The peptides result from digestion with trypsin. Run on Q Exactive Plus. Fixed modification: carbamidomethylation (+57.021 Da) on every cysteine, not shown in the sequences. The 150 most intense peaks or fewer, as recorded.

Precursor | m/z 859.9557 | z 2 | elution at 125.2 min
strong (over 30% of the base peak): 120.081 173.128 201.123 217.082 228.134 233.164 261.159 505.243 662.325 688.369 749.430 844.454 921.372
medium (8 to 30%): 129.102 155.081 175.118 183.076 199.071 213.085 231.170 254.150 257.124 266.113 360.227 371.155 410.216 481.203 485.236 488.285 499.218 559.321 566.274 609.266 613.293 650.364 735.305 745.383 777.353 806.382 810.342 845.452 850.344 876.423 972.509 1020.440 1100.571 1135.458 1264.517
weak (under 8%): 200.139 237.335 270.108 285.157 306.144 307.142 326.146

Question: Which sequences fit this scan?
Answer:
- FLVQAEGVQQSEATVL | 0.99

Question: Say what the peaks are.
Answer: y2 = 231.170, b2 = 261.159, b3 = 360.227, b4 = 488.285, b5 = 559.321, b6 = 688.369, b7 = 745.383, b8 = 844.454, b9 = 972.509, b10 = 1100.571, a2 = 233.164, internal GVQ = 285.157, Imm-F = 120.081, b8 iso1 = 845.452

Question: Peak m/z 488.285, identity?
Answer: Peak at m/z 488.285, assigned b4: the first 4 residues (FLVQ), charge 1+.

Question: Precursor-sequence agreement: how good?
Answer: By calculation the m/z is 859.9516, which means an error of +4.8 ppm.

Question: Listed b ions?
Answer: b2, b3, b4, b5, b6, b7, b8, b9 and b10.